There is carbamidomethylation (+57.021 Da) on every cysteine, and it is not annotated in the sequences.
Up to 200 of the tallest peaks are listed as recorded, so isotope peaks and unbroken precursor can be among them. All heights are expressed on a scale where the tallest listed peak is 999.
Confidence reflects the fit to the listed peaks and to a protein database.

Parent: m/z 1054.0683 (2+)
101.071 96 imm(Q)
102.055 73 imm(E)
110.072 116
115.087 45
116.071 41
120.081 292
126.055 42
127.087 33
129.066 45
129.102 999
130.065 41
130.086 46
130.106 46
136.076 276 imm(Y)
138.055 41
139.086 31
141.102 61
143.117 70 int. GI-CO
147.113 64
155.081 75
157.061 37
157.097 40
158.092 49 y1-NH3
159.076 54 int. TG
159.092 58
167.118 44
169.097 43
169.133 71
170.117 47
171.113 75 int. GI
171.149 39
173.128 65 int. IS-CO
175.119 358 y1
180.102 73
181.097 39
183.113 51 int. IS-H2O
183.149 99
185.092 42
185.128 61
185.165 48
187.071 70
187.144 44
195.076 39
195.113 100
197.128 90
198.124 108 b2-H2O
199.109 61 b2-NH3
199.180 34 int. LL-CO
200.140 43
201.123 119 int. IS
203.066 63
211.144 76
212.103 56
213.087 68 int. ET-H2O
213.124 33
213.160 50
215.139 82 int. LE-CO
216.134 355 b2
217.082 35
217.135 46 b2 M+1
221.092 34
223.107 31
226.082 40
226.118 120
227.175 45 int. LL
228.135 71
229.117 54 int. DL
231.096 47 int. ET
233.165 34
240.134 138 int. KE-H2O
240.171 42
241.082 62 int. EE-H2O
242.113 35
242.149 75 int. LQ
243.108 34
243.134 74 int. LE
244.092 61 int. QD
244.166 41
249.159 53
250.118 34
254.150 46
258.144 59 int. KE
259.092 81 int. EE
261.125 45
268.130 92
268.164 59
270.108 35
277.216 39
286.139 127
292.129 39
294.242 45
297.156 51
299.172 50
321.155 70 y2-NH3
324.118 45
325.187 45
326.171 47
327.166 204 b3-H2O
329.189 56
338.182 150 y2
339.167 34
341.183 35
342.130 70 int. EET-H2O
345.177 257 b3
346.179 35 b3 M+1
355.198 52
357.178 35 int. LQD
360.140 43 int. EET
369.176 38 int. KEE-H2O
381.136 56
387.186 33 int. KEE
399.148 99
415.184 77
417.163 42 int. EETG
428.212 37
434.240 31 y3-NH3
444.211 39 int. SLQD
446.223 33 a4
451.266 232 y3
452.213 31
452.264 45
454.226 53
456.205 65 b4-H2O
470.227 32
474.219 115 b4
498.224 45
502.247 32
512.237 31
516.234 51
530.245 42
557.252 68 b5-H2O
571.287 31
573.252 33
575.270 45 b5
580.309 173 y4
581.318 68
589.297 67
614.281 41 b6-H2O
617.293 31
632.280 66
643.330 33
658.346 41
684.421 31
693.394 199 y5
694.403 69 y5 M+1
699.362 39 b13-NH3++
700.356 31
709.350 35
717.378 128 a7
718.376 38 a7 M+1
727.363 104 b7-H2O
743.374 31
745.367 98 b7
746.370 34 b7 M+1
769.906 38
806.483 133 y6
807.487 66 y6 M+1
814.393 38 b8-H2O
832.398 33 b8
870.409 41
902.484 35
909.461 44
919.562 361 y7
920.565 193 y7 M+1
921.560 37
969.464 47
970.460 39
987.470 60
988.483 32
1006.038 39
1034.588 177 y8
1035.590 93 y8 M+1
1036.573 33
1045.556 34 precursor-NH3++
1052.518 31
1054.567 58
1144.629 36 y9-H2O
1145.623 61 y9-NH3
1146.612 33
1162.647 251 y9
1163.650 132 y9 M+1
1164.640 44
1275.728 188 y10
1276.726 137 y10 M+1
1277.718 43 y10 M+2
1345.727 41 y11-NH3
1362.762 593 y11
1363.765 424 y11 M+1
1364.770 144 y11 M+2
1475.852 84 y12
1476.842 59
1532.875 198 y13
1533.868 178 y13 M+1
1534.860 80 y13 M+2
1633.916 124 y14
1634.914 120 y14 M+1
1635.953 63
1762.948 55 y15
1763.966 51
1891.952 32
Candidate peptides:
1. SKEETGISLQDLLLEIYR, 0.99
PTMs: none; Chemical formula: C93H155N23O32; Matched intensity: 57%; Bond coverage: 16 of 17; Taxon: Homo sapiens; Observed mass: 2106.122 Da; Order not fixed by the main ion series: S1-K2

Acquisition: Material from Homo sapiens was analysed. The proteins had been digested by trypsin. For these spectra the fragmentation method was HCD.